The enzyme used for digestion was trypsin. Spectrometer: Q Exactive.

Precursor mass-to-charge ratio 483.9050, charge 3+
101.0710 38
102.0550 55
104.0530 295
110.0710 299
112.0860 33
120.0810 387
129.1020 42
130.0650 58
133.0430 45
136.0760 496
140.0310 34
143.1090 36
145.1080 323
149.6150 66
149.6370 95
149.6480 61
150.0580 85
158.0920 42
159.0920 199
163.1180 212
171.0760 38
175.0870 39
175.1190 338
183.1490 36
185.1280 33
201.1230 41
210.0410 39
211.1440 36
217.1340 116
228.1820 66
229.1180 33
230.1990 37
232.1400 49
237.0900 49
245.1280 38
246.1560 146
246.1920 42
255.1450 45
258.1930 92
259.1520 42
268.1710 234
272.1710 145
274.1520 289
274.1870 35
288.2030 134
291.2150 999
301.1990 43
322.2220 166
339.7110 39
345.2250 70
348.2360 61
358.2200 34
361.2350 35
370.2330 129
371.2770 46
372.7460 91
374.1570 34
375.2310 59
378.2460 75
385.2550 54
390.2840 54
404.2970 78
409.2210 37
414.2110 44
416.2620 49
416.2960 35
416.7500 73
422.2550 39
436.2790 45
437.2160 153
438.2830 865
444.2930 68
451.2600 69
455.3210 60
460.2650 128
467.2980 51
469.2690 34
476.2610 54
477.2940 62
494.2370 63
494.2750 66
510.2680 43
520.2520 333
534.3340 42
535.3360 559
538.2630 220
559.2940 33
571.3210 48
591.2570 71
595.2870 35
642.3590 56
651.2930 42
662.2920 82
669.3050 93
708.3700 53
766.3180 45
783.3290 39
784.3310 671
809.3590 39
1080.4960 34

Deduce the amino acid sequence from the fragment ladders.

Precursor m/z = 483.9050, charge = 3+, neutral mass = 1448.693 Da.

With water plus a proton (19.018) as the starting point, the y ladder from the C-terminus reads:
y1 291.2150: +272.1972 = K(+144.10)
y2 438.2830: +147.0680 = F
y3 535.3360: +97.0530 = P
From the end of the y ladder to the whole peptide (MH+): 914.36 = a gap, not read here

b ladder, starting at 1.007 for a proton, read from the N-terminus:
b1 274.1520: +273.1447 = E with the terminal +144.10
b2 437.2160: +163.0640 = Y
b3 538.2630: +101.0470 = T
b4 669.3050: +131.0420 = M
b5 784.3310: +115.0260 = D

b 784.3310 plus y 535.3360 differs from the neutral mass plus two protons by 131.04 = M

(+144.10)-EYTMDMPFK(+144.10) is the matched peptide, and its calculated mass is 1448.692 Da.

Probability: 99%
Peaks accounted for: [(102.0550, "E immonium"), (104.0530, "M immonium"), (120.0810, "F immonium"), (136.0760, "Y immonium"), (145.1080, "whole tag"), (217.1340, "int PF-CO"), (245.1280, "int PF"), (246.1560, "a1+"), (268.1710, "y3++"), (274.1520, "b1+"), (274.1870, "y1-NH3+"), (291.2150, "y1+"), (409.2210, "a2+"), (437.2160, "b2+"), (438.2830, "y2+"), (510.2680, "a3+"), (520.2520, "b3-H2O+"), (535.3360, "y3+"), (538.2630, "b3+"), (651.2930, "b4-H2O+"), (669.3050, "b4+"), (766.3180, "b5-H2O+"), (784.3310, "b5+")]